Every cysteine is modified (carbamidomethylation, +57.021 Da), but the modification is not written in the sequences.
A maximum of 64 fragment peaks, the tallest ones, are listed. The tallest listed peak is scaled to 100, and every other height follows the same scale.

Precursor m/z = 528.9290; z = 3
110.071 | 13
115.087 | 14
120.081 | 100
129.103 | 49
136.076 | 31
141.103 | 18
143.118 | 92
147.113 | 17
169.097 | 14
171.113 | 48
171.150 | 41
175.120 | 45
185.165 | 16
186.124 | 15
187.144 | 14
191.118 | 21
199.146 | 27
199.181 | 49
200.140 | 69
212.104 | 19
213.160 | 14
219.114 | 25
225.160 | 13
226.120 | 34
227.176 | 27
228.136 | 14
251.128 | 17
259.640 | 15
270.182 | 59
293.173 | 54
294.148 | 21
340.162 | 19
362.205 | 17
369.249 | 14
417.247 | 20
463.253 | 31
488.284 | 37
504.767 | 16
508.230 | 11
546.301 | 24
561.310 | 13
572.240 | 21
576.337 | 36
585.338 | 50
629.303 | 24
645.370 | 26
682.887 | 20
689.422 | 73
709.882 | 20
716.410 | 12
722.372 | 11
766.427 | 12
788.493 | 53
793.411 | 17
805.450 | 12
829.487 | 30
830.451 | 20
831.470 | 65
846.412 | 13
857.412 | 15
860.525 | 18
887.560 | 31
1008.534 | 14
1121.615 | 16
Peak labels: 147.113 (y1+); 294.148 (y2+); 572.240 (y4+); 857.412 (y7+); 219.114 (b2+); 629.303 (b6+); 129.103 (y1-H2O+); 722.372 (y6-CH4SO+); 793.411 (y7-CH4SO+); 191.118 (a2+); 120.081 (imm(F)); 136.076 (imm(Y))
Peptide: FAAPNQVATIYDM[Oxidation]K
Certainty: 0.90
Modifications: oxidation on M13; Chemical formula: C71H109N17O22S; Theoretical neutral mass: 1583.7654 Da; Error: -0.1 ppm; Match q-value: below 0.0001; Residues whose order the peaks leave open: F1-A2, A3-Q6, A8-I10, Y11-D12
Looks chimeric with: GIVVLITSQK/2 at m/z 529.33, with 171.113 (b2+); 270.182 (b3+); 362.205 (y3+); 369.249 (b4+); 463.253 (y4+); 576.337 (y5+); 689.422 (y6+); 788.493 (y7+); 887.560 (y8+)

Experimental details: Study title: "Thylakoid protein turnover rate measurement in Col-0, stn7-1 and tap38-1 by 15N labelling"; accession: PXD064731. Sample source (organism): Arabidopsis thaliana. Experimental condition: strain: Col-0; genotype: wild type; treatment: 15N metabolic labelling. enzyme=trypsin. Instrument used: Orbitrap Exploris 240. Fragmentation used: HCD.